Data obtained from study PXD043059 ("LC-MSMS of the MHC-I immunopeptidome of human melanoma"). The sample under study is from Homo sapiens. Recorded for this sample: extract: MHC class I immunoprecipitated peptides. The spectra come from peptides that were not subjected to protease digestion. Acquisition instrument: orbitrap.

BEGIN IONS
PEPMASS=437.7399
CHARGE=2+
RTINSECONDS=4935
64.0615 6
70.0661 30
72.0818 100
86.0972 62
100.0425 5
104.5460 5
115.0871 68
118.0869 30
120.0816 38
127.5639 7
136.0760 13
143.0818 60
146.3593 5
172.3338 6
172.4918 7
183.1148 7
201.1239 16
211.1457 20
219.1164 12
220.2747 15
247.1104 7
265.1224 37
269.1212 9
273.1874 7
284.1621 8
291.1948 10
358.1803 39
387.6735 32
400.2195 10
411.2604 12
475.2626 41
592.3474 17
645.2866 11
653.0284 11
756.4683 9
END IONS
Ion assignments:
70.0661: P immonium
72.0818: V immonium
86.0972: L/I immonium
115.0871: a2
118.0869: y1
143.0818: b2
201.1239: y2-CH4SO
211.1457: int. LP
247.1104: y2-H2O
265.1224: y2
269.1212: b4-H2O
358.1803: int. PLM(+15.99)
400.2195: b5
411.2604: y4-CH4SO
475.2626: y4
592.3474: b7-H2O
Assignment: AASGLPLM(+15.99)V - 99%
Elemental formula: C38H67N9O12S
Calculated mass: 873.4630 Da
Mass error: +2.6 ppm
Residues whose order the peaks leave open: S3-L5, P6-L7